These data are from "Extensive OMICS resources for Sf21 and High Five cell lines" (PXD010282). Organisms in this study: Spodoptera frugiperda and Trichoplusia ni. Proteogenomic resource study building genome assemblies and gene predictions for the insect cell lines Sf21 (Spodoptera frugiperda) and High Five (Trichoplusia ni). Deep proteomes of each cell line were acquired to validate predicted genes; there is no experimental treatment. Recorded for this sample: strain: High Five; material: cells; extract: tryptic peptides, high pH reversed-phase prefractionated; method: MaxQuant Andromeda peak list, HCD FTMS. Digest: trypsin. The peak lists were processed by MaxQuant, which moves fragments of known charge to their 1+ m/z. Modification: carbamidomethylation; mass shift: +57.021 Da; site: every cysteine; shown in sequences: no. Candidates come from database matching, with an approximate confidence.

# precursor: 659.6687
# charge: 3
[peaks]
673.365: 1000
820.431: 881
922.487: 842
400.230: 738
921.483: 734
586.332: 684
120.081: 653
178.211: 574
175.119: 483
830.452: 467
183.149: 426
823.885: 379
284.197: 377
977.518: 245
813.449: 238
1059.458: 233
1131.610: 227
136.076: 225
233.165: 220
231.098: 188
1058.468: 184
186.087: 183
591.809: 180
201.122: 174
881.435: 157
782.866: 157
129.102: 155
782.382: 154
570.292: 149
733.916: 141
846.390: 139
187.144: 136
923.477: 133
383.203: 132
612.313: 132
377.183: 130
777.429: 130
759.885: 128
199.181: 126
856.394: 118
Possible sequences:
1) TEASQTVEPITFSSVPQR (probable)
Molecular formula: C85H137N23O31; Precursor mass error: -0.4 ppm; Matched intensity: 54%; Protein: Zinc finger and BTB domain-containing protein 14-like (LOC113503668, A0A7E5WL78); Species: Trichoplusia ni; Observed mass: 1975.984 Da
Assigned peaks:
120.081  immonium F
175.119  y1+
201.122  int. TV
231.098  b2+
383.203  y3-NH3+
400.230  y3+
586.332  y5+
673.365  y6+
820.431  y7+
846.390  b8+
921.483  y8+
922.487  y8+ M+1
1131.610  y10+